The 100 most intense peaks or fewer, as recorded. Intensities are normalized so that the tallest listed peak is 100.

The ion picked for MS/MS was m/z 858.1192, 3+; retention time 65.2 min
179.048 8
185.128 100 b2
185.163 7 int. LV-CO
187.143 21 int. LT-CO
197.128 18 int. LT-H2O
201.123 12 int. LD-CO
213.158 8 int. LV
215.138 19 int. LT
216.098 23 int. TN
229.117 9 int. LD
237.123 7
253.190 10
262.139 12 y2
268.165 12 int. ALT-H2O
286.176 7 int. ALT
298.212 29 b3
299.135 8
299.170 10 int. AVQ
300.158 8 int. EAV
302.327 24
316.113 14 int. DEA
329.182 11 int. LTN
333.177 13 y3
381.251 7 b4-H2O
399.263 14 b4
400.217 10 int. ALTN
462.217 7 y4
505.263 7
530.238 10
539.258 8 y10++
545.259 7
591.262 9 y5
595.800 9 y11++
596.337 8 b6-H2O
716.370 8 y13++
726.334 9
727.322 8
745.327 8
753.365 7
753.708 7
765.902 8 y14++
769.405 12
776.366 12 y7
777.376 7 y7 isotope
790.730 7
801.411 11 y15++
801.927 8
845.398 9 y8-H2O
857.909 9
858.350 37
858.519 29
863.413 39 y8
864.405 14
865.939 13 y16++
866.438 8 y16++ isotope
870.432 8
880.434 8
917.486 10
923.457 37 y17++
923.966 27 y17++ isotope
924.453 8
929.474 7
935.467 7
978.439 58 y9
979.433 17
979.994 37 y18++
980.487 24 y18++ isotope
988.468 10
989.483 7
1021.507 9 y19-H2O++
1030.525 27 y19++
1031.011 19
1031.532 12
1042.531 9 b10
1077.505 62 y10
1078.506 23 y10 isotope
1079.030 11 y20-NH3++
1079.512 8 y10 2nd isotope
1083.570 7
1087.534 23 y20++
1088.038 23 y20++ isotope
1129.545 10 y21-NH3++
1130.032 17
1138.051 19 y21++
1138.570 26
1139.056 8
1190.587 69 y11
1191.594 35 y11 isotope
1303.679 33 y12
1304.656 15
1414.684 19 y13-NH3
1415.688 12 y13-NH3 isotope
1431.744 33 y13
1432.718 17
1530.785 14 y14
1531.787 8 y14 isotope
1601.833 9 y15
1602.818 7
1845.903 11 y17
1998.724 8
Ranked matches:
1) LALTNTLDEAVQILVDSGKEEADK (almost certain)
Modified residues: none
Molecular formula: C110H186N28O42
Calculated monoisotopic mass: 2571.3279 Da
Precursor mass error: +3.0 ppm
Bonds covered: 20 of 23
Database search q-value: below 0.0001
From protein: Median body protein / Chromosome segregation protein SMC (QR46_1201, A0A132NXI7)
Location: 48-71
Protein's organism: Giardia duodenalis
Stretches of unproven order: L1-A2, G18-K19, D23-K24

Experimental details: Biological source: Giardia duodenalis assemblage B. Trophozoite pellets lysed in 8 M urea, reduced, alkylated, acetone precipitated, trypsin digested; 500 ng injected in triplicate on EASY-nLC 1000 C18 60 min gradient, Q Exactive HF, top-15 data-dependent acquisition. Conditions of this sample: strain: WBC6; material: trophozoites; genotype: wild type (untransfected); medium: modified TYI-S-33. Protease used: trypsin. Fragmentation: HCD; instrument: Q Exactive HF.